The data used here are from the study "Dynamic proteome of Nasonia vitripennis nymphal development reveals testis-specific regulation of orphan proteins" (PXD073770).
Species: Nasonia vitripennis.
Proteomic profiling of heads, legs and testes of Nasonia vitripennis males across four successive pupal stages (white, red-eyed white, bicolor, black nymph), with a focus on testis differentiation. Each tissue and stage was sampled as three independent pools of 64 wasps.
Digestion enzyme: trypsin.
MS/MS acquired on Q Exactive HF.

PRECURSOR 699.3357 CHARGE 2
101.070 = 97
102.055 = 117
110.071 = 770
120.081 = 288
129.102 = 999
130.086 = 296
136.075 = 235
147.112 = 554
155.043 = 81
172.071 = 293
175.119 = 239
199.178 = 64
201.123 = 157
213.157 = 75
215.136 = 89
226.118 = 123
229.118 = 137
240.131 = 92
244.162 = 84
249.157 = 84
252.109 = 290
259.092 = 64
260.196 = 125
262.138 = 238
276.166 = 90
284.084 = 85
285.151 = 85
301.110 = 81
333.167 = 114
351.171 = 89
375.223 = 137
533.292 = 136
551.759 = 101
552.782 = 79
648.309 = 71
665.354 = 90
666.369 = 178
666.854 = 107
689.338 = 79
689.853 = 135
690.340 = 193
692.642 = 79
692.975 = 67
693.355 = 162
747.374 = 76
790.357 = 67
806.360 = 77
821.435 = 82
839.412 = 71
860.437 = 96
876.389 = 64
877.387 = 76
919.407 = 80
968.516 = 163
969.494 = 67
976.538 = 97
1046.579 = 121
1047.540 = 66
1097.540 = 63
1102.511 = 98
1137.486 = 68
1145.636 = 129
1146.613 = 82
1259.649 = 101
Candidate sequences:
* GNEEFKNGFLDK [secure, 99%]
Molecular formula: C62H92N16O21
Calculated mass: 1396.6623 Da
Precursor mass error: -3.9 ppm
Bonds covered: 8 of 11
Taxon: Nasonia vitripennis
Observed mass: 1396.657 Da
Order not shown by the fragments: G1-N2, F5-K6, N7-G8
Assignments:
- imm. E, 102.055
- imm. F, 120.081
- y1-H2O, 129.102
- y1-NH3, 130.086
- y1, 147.112
- b2-NH3, 155.043
- b2, 172.071
- y2, 262.138
- b3-NH3, 284.084
- b3, 301.110
- y3, 375.223
- y6, 693.355
- b8, 876.389
- y8, 968.516